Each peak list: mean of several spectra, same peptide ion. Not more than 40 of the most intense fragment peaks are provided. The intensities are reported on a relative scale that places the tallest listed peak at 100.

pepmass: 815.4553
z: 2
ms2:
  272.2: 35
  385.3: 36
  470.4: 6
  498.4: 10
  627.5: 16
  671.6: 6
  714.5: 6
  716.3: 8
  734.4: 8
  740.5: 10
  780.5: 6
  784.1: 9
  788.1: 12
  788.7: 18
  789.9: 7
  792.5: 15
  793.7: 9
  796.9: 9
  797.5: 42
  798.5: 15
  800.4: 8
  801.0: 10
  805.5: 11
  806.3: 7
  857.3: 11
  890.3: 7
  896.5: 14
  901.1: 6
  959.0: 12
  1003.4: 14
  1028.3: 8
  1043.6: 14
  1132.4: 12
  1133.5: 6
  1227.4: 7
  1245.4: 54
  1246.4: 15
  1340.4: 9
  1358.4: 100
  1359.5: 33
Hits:
1) ELC[Carbamidomethyl]ALFVGLELIPR 0.99
Mods: carbamidomethylation on C3 | Formula: C75H124N18O20S | Explained intensity: 52% | From protein: Threonine synthase-like 2 (Thnsl2, Q5M7T9) | Residues: 57-70 | Residues the ladder does not order: E1-L5, P13-R14
Peak labels: b11 at 1245.4; y7 at 797.5; y3 at 385.3; y2 at 272.2; y5 at 627.5; y7 iso1 at 798.5; b11 iso1 at 1246.4; y8 at 896.5; y9 at 1043.6; b9 at 1003.4; b10 at 1132.4; a7 at 805.5; y4 at 498.4; y6 at 740.5; b6-18 at 716.3; b6 at 734.4; b8 at 890.3; b10 iso1 at 1133.5; y7-17 at 780.5

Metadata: The specimen is from Rattus norvegicus. Fragmentation mode: CID. Fragments were measured at unit resolution, so match them within 0.5 m/z.